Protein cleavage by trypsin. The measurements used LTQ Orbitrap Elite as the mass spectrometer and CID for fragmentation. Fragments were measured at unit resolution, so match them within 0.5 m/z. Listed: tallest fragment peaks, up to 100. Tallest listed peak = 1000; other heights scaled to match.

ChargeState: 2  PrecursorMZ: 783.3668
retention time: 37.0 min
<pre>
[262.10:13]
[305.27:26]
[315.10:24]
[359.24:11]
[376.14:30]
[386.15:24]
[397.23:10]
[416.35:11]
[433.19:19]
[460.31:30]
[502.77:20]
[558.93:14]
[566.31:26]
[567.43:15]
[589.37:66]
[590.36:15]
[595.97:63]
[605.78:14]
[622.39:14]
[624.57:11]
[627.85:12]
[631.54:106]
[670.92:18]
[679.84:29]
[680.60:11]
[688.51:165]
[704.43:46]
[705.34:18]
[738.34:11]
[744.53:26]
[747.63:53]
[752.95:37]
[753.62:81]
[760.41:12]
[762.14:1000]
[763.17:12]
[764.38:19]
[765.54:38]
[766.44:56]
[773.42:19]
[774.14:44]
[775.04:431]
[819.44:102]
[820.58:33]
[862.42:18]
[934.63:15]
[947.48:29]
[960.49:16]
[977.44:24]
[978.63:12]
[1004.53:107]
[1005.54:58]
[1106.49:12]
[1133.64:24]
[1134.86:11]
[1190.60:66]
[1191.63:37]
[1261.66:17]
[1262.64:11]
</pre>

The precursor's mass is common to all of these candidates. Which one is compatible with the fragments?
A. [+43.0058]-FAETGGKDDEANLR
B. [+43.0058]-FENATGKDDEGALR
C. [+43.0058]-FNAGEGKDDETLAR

The answer is [+43.0058]-FNAGEGKDDETLAR, option C. Number of matched b and y ions: 5 for A, 7 for B and 22 for C.

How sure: probable, 85%
Fragment matches:
460.31,y4
589.37,y5
704.43,y6
819.44,y7
947.48,y8
1004.53,y9
502.77,y9^2+
1133.64,y10
1190.60,y11
595.97,y11^2+
631.54,y12^2+
688.51,y13^2+
305.27,b2
376.14,b3
862.42,b8
977.44,b9
1106.49,b10
590.36,y5 isotope
705.34,y6 isotope
820.58,y7 isotope
978.63,b9 isotope
1005.54,y9 isotope
1191.63,y11 isotope